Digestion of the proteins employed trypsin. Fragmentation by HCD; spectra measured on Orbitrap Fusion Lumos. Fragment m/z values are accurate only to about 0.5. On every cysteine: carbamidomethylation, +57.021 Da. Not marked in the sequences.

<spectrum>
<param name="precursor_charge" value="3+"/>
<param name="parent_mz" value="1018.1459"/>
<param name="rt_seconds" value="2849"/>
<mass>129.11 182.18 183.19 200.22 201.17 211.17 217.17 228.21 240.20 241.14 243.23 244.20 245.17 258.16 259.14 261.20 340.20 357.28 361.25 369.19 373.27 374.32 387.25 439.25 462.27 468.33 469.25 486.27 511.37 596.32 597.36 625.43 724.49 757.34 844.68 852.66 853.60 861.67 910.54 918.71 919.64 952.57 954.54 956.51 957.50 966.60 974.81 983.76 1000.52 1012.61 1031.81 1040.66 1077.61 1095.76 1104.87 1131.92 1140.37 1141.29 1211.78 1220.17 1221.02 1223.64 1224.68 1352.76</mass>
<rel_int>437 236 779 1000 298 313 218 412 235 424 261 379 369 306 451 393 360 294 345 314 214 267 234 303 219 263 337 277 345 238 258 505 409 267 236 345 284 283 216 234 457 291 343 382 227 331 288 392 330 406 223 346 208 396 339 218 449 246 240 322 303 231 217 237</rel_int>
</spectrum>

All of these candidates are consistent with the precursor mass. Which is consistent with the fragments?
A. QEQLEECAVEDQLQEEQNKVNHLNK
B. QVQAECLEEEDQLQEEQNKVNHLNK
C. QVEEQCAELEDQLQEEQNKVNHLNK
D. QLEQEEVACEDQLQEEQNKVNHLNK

Pick C, QVEEQCAELEDQLQEEQNKVNHLNK. Counting the matched b and y ions gives 14 for A, 13 for B, 19 for C and 13 for D.

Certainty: near certain
Interpreted peaks: 129.11 = y1-H2O | 200.22 = a2 | 211.17 = b2-NH3 | 228.21 = b2 | 243.23 = y2-H2O | 261.20 = y2 | 340.20 = b3-NH3 | 357.28 = b3 | 374.32 = y3 | 468.33 = b4-H2O | 469.25 = b4-NH3 | 486.27 = b4 | 511.37 = y4 | 596.32 = b5-H2O | 597.36 = b5-NH3 | 625.43 = y5 | 724.49 = y6 | 757.34 = b6-NH3 | 852.66 = y7 | 861.67 = y14^2+ | 966.60 = y8 | 983.76 = y16^2+ | 1077.61 = y9-NH3 | 1104.87 = y18^2+ | 1140.37 = y19^2+ | 1220.17 = y20^2+ | 1223.64 = y10 | 1224.68 = y10 isotope | 1352.76 = y11